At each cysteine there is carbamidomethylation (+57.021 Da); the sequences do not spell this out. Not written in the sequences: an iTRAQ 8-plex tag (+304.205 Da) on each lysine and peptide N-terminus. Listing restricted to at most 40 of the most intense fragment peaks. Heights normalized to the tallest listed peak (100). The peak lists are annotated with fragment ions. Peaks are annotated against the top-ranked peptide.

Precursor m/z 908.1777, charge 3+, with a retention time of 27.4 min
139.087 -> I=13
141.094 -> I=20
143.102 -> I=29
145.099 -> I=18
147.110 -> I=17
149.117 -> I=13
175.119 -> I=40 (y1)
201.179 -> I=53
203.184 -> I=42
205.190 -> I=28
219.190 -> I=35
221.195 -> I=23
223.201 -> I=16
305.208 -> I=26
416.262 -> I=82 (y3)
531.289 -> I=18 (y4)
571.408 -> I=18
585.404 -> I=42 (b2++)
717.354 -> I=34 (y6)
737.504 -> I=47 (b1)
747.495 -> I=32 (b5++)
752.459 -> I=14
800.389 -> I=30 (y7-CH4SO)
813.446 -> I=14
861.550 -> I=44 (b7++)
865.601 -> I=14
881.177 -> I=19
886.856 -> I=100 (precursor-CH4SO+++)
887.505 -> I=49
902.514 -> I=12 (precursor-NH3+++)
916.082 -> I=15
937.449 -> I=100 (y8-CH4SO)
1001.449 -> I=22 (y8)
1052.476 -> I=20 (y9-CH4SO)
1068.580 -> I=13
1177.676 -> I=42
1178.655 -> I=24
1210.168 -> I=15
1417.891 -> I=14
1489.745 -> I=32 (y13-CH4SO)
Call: KKPLNIDHM(ox)GEDQLR
Confidence: 99%
Calculated monoisotopic mass: 2721.5364 Da | Precursor mass error: -9.2 ppm | Bond coverage: 8 of 14 | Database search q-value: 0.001 | Precursor neutral mass: 2721.511 Da | Order not shown by the fragments: P3-N5, I6-D7, H8-M9, G10-E11, Q13-L14

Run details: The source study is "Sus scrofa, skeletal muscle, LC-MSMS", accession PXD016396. The sample was sourced from Sus scrofa domesticus. Sample details: run type: fraction series; strain: Duroc x Landrace x Large White crossbred; material: longissimus dorsi skeletal muscle; multiplexed diets: control (1.31% lysine), lysine deficiency (0.83% lysine), lysine rescue, pooled reference; fraction: 12. Digestion: trypsin. Instrument: Orbitrap Fusion; fragmentation: HCD.